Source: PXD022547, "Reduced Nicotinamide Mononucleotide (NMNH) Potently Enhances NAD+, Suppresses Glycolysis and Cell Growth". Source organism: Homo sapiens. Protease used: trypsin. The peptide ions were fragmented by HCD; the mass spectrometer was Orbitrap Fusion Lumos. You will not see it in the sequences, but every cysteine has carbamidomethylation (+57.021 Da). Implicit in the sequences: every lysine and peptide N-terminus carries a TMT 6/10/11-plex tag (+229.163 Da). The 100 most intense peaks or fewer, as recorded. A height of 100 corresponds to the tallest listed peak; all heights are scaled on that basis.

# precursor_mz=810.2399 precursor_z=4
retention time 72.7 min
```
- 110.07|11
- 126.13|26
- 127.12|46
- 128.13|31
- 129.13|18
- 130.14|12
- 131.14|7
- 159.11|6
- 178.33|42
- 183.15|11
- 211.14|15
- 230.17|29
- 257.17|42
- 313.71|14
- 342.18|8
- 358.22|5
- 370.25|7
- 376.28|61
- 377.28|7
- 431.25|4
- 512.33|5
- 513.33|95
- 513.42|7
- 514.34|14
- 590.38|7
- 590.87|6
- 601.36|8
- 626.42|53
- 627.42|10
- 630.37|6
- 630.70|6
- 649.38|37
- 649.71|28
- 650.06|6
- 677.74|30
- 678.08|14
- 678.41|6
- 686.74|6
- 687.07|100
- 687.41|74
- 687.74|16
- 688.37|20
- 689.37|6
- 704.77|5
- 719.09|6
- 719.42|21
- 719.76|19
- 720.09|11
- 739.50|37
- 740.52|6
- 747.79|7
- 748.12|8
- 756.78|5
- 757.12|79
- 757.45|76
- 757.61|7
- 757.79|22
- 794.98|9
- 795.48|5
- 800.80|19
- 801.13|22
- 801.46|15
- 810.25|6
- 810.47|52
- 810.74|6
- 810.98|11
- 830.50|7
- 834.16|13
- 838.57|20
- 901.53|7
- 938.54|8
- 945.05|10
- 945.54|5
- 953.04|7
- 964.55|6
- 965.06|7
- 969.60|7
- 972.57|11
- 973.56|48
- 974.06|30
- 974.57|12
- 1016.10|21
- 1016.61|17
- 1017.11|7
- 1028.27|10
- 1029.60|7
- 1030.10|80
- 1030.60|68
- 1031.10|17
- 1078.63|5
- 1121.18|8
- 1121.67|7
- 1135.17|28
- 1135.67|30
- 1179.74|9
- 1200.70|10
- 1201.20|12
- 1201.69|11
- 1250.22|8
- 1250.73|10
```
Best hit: TLEDGKKEAAASGLPLMVIIHK
Confidence: almost certain
PTMs: only the fixed ones | Monoisotopic mass: 3236.9342 Da | Precursor error: -1.1 ppm | Order taken from the database: T1-D4, G5-E8
Marked peaks: 376.28 y1, 513.33 y2, 257.17 y2++, 626.42 y3, 313.71 y3++, 739.50 y4, 370.25 y4++, 838.57 y5, 1179.74 y8, 590.38 y8++, 688.37 b4, 794.98 b8++, 830.50 b9++, 901.53 b11++, 601.36 b11+++, 945.05 b12++, 630.37 b12+++, 973.56 b13++, 649.38 b13+++, 1030.10 b14++, 687.07 b14+++, 1078.63 b15++, 719.42 b15+++, 1135.17 b16++, 757.12 b16+++, 1200.70 b17++, 800.80 b17+++, 1250.22 b18++, 964.55 b13-H2O++, 810.25 p++++, 183.15 LP-CO internal, 211.14 LP internal, 342.18 PLM internal, 110.07 immonium H, 230.17 cleaved tag, 126.13 reporter, 127.12 reporter, 128.13 reporter, 129.13 reporter, 130.14 reporter, 131.14 reporter, 377.28 y1 iso1, 514.34 y2 iso1, 590.87 y8++ iso1, 627.42 y3 iso1, 630.70 b12+++ iso1, 649.71 b13+++ iso1, 687.41 b14+++ iso1, 687.74 b14+++ iso2, 689.37 b4 iso1, 719.76 b15+++ iso1, 720.09 b15+++ iso2, 757.45 b16+++ iso1, 757.79 b16+++ iso2, 795.48 b8++ iso1, 801.13 b17+++ iso1, 801.46 b17+++ iso2, 974.06 b13++ iso1, 974.57 b13++ iso2, 1030.60 b14++ iso1, 1031.10 b14++ iso2, 1135.67 b16++ iso1, 1201.20 b17++ iso1, 1250.73 b18++ iso1